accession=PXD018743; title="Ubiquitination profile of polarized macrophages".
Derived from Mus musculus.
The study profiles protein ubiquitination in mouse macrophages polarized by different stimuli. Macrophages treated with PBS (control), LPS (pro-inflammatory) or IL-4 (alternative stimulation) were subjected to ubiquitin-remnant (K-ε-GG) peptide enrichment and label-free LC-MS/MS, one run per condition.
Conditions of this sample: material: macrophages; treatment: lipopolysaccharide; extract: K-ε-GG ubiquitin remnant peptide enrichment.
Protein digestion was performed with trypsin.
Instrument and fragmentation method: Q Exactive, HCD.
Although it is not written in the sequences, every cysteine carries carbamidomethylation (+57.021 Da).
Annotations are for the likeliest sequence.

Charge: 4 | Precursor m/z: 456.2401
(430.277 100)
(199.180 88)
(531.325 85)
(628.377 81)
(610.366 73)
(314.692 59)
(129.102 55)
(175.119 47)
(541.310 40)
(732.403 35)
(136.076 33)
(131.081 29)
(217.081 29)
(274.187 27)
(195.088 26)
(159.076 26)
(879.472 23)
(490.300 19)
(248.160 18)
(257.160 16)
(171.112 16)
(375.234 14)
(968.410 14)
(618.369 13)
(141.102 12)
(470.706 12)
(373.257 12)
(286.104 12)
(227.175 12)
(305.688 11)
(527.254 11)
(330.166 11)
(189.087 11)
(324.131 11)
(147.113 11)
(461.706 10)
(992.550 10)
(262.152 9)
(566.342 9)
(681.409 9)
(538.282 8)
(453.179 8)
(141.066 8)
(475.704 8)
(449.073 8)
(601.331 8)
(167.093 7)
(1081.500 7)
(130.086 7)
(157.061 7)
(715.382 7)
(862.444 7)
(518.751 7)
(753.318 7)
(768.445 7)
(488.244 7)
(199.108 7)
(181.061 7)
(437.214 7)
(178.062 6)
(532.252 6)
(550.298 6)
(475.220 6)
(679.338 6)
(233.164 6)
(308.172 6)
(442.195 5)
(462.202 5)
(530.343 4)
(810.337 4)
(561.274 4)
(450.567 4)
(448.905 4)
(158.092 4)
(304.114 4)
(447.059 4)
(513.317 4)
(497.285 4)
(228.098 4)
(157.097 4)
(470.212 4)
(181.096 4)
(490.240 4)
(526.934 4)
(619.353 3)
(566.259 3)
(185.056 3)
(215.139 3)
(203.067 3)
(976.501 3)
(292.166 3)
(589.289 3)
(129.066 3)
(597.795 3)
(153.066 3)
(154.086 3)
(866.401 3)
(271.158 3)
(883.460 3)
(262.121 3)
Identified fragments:
* 175.12 = y1 +R
* 274.19 = y2 +V
* 373.26 = y3 +V
* 430.28 = y4 +G
* 531.33 = y5 +T
* 628.38 = y6 +P
* 314.69 = y6++
* 227.18 = b2 +LI
* 550.30 = b5 +GHE
* 679.34 = b6 +E
* 518.75 = b8++ +K[GG]D
* 597.80 = b10++ +SA
* 158.09 = y1-NH3
* 257.16 = y2-NH3
* 513.32 = y5-H2O
* 610.37 = y6-H2O
* 305.69 = y6-H2O++
* 681.41 = y7-H2O
* 883.46 = y9-H2O
* 199.18 = a2
* 129.10 = internal GV-CO
* 131.08 = internal SA-CO
* 141.07 = internal SA-H2O
* 157.10 = internal GV
* 159.08 = internal SA
* 167.09 = internal GH-CO
* 171.11 = internal IG
* 181.10 = internal PT-H2O
* 185.06 = internal DS-H2O
* 195.09 = internal GH
* 199.11 = internal PT
* 203.07 = internal DS
* 308.17 = internal IGH
* 324.13 = internal GHE
* 437.21 = internal IGHE
Best hit: LIGHEEK[GG]DSAPTGVVR
ID confidence: 0.99
Mods: a diglycine remnant of ubiquitin on K7; Precursor error: -3.7 ppm; Explained intensity: 60%; Bonds covered: 10 of 15; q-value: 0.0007; Observed mass: 1820.931 Da; Order not fixed by the main ion series: G3-E5, K7-D8, S9-A10